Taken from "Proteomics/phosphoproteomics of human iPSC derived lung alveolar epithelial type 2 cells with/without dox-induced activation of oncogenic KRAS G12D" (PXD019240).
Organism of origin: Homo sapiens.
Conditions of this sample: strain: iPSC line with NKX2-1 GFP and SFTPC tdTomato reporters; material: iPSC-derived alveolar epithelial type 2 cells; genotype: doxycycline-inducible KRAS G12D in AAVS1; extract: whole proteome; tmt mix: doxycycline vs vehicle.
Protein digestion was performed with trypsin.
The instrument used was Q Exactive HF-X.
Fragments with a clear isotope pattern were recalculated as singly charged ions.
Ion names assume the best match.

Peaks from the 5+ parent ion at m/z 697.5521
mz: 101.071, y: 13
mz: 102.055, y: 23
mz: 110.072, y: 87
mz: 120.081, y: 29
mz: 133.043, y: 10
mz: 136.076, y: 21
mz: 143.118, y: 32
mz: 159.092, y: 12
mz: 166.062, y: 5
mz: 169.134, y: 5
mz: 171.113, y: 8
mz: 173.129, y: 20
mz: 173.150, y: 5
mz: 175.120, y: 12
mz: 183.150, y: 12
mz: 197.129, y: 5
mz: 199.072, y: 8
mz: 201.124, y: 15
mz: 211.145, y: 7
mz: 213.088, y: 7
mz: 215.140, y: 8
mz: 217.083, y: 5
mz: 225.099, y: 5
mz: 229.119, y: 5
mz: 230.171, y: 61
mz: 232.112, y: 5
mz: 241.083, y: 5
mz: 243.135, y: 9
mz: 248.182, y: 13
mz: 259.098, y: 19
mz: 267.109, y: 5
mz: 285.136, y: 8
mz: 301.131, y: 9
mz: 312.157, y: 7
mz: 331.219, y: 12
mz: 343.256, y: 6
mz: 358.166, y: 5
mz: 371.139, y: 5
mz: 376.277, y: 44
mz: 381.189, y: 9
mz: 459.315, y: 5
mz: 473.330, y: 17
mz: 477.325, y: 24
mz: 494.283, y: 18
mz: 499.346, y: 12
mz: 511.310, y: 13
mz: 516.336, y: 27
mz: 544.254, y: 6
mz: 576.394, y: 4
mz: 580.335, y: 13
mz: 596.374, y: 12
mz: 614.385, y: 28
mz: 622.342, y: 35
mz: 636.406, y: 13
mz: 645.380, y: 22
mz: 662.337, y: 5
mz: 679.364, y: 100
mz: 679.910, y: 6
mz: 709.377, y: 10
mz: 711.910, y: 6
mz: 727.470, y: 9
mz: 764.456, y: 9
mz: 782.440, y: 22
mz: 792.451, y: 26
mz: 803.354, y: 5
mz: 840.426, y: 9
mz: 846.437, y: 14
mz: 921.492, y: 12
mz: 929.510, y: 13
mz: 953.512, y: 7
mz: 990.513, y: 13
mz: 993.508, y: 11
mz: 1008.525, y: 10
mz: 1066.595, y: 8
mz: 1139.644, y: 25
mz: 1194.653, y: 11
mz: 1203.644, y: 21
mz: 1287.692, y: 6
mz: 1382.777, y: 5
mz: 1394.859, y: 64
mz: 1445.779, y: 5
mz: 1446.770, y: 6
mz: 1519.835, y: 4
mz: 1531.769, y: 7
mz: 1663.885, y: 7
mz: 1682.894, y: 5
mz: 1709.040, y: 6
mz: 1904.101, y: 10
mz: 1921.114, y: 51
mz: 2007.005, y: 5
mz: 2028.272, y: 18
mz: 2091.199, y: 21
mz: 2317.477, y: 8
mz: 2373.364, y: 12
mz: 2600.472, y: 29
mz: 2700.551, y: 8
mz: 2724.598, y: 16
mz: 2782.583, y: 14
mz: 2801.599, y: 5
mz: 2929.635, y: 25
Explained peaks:
  376.277 y1+
  580.335 y3+
  709.377 y4+
  846.437 y5+
  993.508 y6+
  1203.644 y8+
  1446.770 y11+
  331.219 b1+
  494.283 b2+
  622.342 b3+
  679.364 b4+
  792.451 b5+
  921.492 b6+
  1008.525 b7+
  459.315 y2-CH4SO+
  516.336 y3-CH4SO+
  645.380 y4-CH4SO+
  782.440 y5-CH4SO+
  929.510 y6-CH4SO+
  1139.644 y8-CH4SO+
  1382.777 y11-CH4SO+
  1519.835 y12-CH4SO+
  1682.894 y13-CH4SO+
  662.337 b4-NH3+
  990.513 b7-H2O+
  764.456 a5+
  381.189 HSGV internal
  101.071 immonium Q
  102.055 immonium E
  110.072 immonium H
  120.081 immonium F
  133.043 immonium C(cam)
  136.076 immonium Y
  230.171 tag ion
Putative peptide: (tmt)-TYQGLESLEEVC(cam)VYHSGVPIFHEGM(ox)K(tmt)
Confidence: very high, 99%
Mods: a TMT 6/10/11-plex tag on the N-terminus, carbamidomethylation on C12, oxidation on M25 and a TMT 6/10/11-plex tag on K26 | Calculated mass: 3482.7256 Da | Precursor mass error: -0.4 ppm | Explained intensity: 49% | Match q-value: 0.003 | From protein: Cysteine and histidine-rich domain-containing protein 1 (CHORDC1, Q9UHD1) | Position in protein: 165-190 | Species: Homo sapiens | Precursor neutral mass: 3482.724 Da